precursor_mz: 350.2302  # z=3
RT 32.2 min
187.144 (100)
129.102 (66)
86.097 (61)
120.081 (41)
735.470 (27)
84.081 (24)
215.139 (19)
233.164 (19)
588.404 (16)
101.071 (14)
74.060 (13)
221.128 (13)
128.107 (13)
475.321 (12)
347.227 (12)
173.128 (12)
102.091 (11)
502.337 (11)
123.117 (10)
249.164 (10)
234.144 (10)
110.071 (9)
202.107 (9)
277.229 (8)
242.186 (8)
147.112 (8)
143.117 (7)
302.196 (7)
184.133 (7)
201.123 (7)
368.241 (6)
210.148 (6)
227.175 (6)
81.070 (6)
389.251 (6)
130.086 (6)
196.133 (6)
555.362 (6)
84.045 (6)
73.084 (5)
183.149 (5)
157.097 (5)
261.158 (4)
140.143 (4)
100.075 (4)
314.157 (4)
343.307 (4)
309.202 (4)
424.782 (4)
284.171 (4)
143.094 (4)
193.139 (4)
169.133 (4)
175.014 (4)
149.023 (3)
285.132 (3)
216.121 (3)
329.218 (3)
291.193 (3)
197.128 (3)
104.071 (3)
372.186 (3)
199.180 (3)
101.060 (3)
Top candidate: VTLFLKLSK
Estimated confidence: near certain
Monoisotopic mass: 1047.6692 Da; Intensity explained: 47%; Bonds covered: 7 of 8
Peaks accounted for: 147.112 = y1, 74.060 = y1²⁺, 234.144 = y2, 347.227 = y3, 475.321 = y4, 588.404 = y5, 735.470 = y6, 368.241 = y6²⁺, 424.782 = y7²⁺, 201.123 = b2, 129.102 = y1-H2O, 130.086 = y1-NH3, 329.218 = y3-H2O, 173.128 = a2, 389.251 = internal FLK, 502.337 = internal LFLK, 84.081 = K-NH3 immonium, 86.097 = L/I immonium, 120.081 = F immonium

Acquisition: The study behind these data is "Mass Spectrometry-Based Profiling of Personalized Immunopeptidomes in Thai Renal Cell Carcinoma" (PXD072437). In terms of species, the sample is from Homo sapiens. Conditions of this sample: material: kidney tumour tissue; clinical group: renal cell carcinoma; extract: HLA class I immunopeptides (W6/32 immunoprecipitation); fraction: 5. The peptides were analyzed without enzymatic digestion. The instrument used was Q Exactive HF.